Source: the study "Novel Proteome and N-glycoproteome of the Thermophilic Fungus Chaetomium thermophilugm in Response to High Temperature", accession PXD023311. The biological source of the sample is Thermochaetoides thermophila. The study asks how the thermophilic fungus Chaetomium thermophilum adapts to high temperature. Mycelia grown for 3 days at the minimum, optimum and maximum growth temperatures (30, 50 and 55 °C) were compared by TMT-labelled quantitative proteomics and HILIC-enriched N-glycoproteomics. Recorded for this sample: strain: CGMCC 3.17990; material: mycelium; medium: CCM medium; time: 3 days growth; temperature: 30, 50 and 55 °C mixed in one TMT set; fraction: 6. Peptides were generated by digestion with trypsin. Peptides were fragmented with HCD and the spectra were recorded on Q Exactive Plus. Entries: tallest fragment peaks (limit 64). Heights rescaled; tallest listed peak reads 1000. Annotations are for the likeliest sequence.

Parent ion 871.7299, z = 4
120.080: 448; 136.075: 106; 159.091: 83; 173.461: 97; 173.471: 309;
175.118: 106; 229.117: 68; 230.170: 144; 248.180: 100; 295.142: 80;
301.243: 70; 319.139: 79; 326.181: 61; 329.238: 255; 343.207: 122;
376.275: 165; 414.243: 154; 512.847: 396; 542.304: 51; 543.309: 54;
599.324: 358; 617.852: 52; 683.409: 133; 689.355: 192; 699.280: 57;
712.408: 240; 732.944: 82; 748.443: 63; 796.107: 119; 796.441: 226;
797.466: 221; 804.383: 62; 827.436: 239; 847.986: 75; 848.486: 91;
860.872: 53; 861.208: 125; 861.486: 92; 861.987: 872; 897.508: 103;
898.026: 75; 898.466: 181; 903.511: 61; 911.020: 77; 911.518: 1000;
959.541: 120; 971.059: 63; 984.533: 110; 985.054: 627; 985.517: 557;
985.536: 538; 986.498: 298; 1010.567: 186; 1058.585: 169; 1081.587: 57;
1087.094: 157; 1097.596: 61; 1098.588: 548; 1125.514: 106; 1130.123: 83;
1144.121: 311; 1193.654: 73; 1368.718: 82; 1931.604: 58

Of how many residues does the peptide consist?
Number of residues: 28.

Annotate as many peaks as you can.
175.118	y(1) +R
343.207	y(3) +PA
414.243	y(4) +A
542.304	y(5) +Q
599.324	y(6) +G
712.408	y(7) +L
827.436	y(8) +N(+0.98)
898.466	y(9) +A
1098.588	y(11) +LS
1368.718	y(14) +GNV
329.238	b(1) +(+229.16)-V
512.847	b(5)++
683.409	b(8)++ +PED
732.944	b(9)++ +V
797.466	b(10)++ +E
861.987	b(11)++ +E
911.518	b(12)++ +V
985.054	b(13)++ +F
1058.585	b(14)++ +F
1087.094	b(15)++ +G
1144.121	b(16)++ +N
1193.654	b(17)++ +V
326.181	y(3)-NH3
301.243	a(1)
229.117	internal VE
295.142	internal FF
319.139	internal FGN
699.280	internal PEDVEE
120.080	immonium F
230.170	whole tag

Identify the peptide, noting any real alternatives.
(+229.16)-VPQIK(+229.16)PEDVEEVFFGNVLSAN(+0.98)LGQAPAR [99%]